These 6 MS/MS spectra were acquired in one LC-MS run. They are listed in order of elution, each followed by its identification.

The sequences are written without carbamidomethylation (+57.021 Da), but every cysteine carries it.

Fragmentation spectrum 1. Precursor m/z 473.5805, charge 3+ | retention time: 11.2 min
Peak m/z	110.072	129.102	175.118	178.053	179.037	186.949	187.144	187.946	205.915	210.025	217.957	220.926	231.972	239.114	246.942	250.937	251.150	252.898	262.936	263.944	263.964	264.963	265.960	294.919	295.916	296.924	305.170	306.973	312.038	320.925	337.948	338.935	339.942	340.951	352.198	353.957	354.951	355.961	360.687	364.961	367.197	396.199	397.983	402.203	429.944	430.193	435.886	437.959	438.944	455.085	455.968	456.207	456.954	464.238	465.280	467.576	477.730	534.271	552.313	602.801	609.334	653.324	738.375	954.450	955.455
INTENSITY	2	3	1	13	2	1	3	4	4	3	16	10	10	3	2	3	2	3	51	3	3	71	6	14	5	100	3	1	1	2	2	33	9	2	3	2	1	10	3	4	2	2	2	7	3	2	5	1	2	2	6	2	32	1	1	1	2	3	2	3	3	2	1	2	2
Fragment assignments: y3 = 367.197 | y6 = 609.334 | y6 2+ = 305.170 | y7 = 738.375 | y9 = 954.450 | y9 2+ = 477.730 | y10 2+ = 534.271 | y11 2+ = 602.801 | y11 3+ = 402.203 | y12 2+ = 653.324 | y12 3+ = 435.886 | b3 = 352.198 | b4 = 465.280 | b5 = 552.313 | y1-H2O = 129.102 | y7-H2O 2+ = 360.687 | a2 = 187.144 | p-H2O 3+ = 467.576 | immonium H = 110.072 | y9 isotope = 955.455
Hits:
1. ITHISEEGGKYGK	90%

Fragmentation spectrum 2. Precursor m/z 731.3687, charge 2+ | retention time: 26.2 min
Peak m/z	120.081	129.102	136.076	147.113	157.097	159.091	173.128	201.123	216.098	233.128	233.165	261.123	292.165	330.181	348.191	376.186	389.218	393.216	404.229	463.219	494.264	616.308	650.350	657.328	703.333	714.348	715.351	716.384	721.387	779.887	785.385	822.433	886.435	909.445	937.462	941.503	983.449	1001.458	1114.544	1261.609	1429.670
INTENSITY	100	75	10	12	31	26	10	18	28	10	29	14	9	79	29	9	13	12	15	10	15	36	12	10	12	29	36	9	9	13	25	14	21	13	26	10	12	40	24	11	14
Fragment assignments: y1 = 147.113 | y3 = 393.216 | y4 = 494.264 | y5 = 657.328 | y6 = 714.348 | y7 = 785.385 | y8 = 886.435 | y9 = 1001.458 | y10 = 1114.544 | y11 = 1261.609 | b2 = 201.123 | b3 = 348.191 | y1-H2O = 129.102 | y3-NH3 = 376.186 | y6-CH4SO = 650.350 | y7-CH4SO = 721.387 | y8-CH4SO = 822.433 | y9-CH4SO = 937.462 | y9-H2O = 983.449 | b3-H2O = 330.181 | a2 = 173.128 | SFID internal = 463.219 | immonium F = 120.081 | immonium Y = 136.076
Hits:
1. LSFIDTAGYTM(ox)VK	99%

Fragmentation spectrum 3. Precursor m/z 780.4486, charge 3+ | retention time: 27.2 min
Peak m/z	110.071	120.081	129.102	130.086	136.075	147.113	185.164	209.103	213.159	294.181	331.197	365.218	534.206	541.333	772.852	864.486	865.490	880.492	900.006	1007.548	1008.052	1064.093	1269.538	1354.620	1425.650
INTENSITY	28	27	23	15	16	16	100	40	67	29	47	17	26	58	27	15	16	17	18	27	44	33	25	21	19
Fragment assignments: y1 = 147.113 | y3 = 331.197 | y16 2+ = 864.486 | y19 2+ = 1007.548 | y20 2+ = 1064.093 | b2 = 213.159 | b5 = 541.333 | b17 2+ = 900.006 | y1-H2O = 129.102 | y1-NH3 = 130.086 | a2 = 185.164 | immonium Y = 136.075 | y19 2+ isotope = 1008.052
Hits:
1. LVLSQAGQQVVVKDGYIPLPSK	90%

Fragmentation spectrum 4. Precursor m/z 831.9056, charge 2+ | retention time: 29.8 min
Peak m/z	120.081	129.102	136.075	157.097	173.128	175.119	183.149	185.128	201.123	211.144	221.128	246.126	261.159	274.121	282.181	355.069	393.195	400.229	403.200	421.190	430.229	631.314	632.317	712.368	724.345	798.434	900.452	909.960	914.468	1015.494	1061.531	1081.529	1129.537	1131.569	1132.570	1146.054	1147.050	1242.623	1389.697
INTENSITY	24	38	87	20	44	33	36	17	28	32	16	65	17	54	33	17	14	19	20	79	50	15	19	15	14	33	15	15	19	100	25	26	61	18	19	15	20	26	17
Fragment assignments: y1 = 175.119 | y4 = 400.229 | y9 = 1015.494 | y10 = 1129.537 | y11 = 1242.623 | y12 = 1389.697 | b2 = 274.121 | b3 = 421.190 | a2 = 246.126 | a3 = 393.195 | LF internal = 261.159 | immonium F = 120.081
Hits:
1. CLFINPEQFNPAGR	90%

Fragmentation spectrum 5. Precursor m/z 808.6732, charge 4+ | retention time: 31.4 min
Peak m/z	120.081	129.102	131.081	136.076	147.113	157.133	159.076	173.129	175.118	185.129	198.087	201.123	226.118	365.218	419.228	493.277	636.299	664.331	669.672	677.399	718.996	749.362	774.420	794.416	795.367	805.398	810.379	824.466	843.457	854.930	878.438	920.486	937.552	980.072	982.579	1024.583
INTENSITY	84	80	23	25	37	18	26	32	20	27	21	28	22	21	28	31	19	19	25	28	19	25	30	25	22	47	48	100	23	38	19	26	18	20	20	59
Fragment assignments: y1 = 147.113 | y3 = 365.218 | y4 = 493.277 | y6 = 677.399 | y7 = 824.466 | y8 = 937.552 | y9 = 1024.583 | b2 = 185.129 | b15 2+ = 805.398 | b16 2+ = 854.930 | y1-H2O = 129.102 | y2-NH3 = 201.123 | a2 = 157.133 | GT-CO internal = 131.081 | GT internal = 159.076 | SIFA internal = 419.228 | immonium F = 120.081
Hits:
1. ALM(ox)SDDHLKPGDTVLVQGTGGVSIFALQFAK	90%

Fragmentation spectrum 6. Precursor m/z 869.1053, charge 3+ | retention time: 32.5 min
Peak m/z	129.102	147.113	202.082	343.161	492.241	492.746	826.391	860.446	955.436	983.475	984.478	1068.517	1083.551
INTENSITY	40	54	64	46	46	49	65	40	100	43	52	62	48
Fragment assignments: y1 = 147.113 | y7 = 826.391 | y8 = 955.436 | y9 = 1068.517 | b2 = 202.082 | b9 = 983.475 | b9 2+ = 492.241 | y1-H2O = 129.102 | LND internal = 343.161 | b9 2+ isotope = 492.746 | b9 isotope = 984.478
Hits:
1. SNPNKDVIDVLNDLIEYSKDGEK	90%

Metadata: Metaproteomic analysis of biological traces recovered from historical garments to identify proteins from humans, microbes and other organisms. Thirteen textile samples were analysed. Experimental condition: material: biological traces on historical clothing; extract: SDS-PAGE single band, trypsin digest. The proteins underwent trypsin digestion. Spectra were acquired on Orbitrap Astral.